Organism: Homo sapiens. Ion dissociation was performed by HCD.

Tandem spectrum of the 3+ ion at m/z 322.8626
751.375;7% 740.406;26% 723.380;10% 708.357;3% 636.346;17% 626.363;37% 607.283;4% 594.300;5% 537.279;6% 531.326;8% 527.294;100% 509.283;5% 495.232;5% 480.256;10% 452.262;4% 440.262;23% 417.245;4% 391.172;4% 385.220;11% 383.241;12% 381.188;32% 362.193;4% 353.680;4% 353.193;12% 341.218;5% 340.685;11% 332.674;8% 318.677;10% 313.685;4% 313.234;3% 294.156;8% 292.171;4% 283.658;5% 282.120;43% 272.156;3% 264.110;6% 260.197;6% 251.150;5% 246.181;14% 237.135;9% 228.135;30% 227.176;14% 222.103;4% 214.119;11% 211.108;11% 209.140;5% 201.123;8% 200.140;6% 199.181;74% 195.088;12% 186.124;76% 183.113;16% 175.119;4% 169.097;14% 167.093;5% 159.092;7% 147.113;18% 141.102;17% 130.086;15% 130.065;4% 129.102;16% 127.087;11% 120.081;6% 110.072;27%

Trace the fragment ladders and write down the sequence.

The precursor is at m/z 322.8626, its charge is 3+, and its neutral mass is 965.566 Da.

Series: y; read from: C-terminus; start: water plus a proton (19.018):
y1 147.113: +128.095 = K
y2 246.181: +99.068 = V
y3 383.241: +137.060 = H
y4 440.262: +57.021 = G
y5 527.294: +87.032 = S
y6 626.363: +99.069 = V
y7 740.406: +114.043 = N
Going from the last y ion to the whole peptide (MH+): 226.17 = perhaps L/I + L/I

The b series goes from the N-terminus, and its starting value is a proton (1.007):
b2 227.176: +226.169 = perhaps L/I + L/I
b3 341.218: +114.042 = N

These steps get as far as (226.169 Da)NVSGHVK, leaving the gaps open.

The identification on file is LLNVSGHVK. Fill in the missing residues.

226.169: LL, 226.168 by calculation
Whole peptide: calculated 965.566 Da, measured 965.566.

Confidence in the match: 99%
Peaks accounted for: Imm-H = 110.072, y1-H2O = 129.102, y1-NH3 = 130.086, y1 = 147.113, internal GH-CO = 167.093, internal NV-CO = 186.124, internal GH = 195.088, a2 = 199.181, internal LN-CO = 200.140, internal HV-CO = 209.140, internal NV = 214.119, b2 = 227.176, internal LN = 228.135, internal HV = 237.135, y2 = 246.181, internal SGH-H2O = 264.110, internal SGH = 282.120, internal GHV = 294.156, y6^2 = 313.685, b3 = 341.218, y7-NH3^2 = 362.193, internal VSGH = 381.188, y3 = 383.241, y4 = 440.262, y5-H2O = 509.283, y5 = 527.294, y6 = 626.363, y7-NH3 = 723.380, y7 = 740.406